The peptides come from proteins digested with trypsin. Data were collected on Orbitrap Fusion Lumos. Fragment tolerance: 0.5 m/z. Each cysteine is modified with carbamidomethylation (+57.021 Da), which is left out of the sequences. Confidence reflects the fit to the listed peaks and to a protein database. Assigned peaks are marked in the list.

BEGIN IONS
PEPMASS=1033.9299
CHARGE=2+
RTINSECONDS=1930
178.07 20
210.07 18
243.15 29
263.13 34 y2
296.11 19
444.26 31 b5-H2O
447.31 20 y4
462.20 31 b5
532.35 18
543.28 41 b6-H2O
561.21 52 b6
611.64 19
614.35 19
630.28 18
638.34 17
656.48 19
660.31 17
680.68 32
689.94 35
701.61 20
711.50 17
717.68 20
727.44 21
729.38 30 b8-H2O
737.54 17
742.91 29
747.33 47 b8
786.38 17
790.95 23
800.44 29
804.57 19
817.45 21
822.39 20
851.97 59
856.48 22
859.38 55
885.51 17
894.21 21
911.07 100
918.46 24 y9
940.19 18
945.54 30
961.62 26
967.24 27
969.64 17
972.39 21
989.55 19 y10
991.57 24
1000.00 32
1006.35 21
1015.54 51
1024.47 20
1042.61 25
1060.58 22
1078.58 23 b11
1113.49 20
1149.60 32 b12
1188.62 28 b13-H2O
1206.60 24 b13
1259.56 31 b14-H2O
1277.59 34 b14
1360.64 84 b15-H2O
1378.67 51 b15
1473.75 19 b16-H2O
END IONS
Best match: SGSDDVGESEDAGATIELADE
Confidence: confident
Modified residues: none
Molecular formula: C81H127N21O42
Precursor mass error: +0.2 ppm
Explained intensity: 36%
Bond coverage: 10 of 20
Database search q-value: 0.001
Neutral mass: 2065.845 Da